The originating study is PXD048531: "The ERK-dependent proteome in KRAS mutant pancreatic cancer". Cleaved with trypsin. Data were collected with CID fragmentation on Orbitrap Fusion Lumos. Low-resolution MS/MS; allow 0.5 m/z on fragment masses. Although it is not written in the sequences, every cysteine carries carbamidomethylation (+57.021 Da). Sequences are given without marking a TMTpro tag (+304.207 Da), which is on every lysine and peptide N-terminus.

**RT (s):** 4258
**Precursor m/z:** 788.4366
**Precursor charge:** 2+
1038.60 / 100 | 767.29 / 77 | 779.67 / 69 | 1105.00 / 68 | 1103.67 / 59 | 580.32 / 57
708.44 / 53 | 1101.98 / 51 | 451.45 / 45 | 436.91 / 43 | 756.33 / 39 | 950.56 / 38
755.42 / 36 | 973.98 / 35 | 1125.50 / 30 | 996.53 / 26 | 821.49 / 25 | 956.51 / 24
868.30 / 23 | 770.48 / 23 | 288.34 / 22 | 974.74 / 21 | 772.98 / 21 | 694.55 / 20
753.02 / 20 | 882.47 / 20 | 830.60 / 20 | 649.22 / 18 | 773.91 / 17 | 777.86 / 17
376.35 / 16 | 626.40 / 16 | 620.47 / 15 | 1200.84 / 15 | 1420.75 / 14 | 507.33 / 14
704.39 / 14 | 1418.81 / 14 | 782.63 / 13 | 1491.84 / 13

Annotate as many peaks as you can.
- b_1, 376.35
- y_1, 451.45
- b_2, 507.33
- b_3, 620.47
- y_3, 694.55
- b_4, 767.29
- parent-H2O++, 779.67
- b_5, 882.47
- y_5, 956.51
- b_7, 1125.50
- y_7, 1200.84

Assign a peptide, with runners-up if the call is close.
AMLFDENK (90%); else AMLFDNEK (10%)

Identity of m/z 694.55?
m/z 694.55: y_3, the last 3 residues (ENK), charge 1+.